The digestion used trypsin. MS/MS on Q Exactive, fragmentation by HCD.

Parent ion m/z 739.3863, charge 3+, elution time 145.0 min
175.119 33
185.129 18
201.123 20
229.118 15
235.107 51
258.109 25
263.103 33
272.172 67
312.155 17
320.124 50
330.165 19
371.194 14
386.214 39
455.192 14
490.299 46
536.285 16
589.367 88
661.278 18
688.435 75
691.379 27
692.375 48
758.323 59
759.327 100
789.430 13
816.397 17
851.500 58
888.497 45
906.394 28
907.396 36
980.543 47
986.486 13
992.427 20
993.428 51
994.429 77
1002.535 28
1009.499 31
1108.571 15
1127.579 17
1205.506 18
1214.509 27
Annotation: 175.119 (y1 +R), 490.299 (y4 +TTL), 589.367 (y5 +V), 688.435 (y6 +V), 851.500 (y7 +Y), 980.543 (y8 +E), 1127.579 (y9 +M[Oxidation]), 692.375 (b6), 789.430 (b7 +P), 888.497 (b8 +V), 1002.535 (b9 +N), 386.214 (b7-H2O^2), 536.285 (b10-H2O^2), 1108.571 (parent^2), 312.155 (DPV internal)
Peptide call: VLLHNDPVNSM[Oxidation]EYVVTTLR
Conf.: firm
Modifications: oxidation on M11 | Elemental formula: C97H158N26O31S | Calculated mass: 2215.1307 Da | Precursor error: +2.9 ppm | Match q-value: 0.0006 | Measured neutral mass: 2215.137 Da